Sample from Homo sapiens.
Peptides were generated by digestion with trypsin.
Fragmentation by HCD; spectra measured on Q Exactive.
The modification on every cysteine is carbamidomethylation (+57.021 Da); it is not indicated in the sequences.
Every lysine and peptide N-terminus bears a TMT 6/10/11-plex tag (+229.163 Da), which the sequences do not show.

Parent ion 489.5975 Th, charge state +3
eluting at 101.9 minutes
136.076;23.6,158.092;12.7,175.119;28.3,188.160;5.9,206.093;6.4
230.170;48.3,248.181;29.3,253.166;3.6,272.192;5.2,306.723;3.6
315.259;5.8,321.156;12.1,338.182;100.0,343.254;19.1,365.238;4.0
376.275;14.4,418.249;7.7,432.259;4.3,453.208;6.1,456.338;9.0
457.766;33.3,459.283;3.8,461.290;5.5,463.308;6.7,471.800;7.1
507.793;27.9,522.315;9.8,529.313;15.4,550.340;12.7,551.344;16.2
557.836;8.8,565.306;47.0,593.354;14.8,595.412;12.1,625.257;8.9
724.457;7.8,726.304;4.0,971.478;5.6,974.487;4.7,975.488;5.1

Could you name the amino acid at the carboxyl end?
That is arginine (R).

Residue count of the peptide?
Residues: 10.

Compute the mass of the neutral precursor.
1465.771 Da, where the mass equals 3 times (m/z − 1.00728).

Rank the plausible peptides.
LIRETGDDYR - 0.99

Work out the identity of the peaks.
y1 175.119, y2 338.182, y3 453.208, y5 625.257, y6 726.304, b1 343.254, b2 456.338, b3^2 306.723, b7^2 507.793, b8^2 565.306, y1-17 158.092, y2-17 321.156, b3-17 595.412, b4-17 724.457, a1 315.259, imm(Y) 136.076, tag ion 230.170

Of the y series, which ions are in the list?
y1, y2, y3, y5 and y6.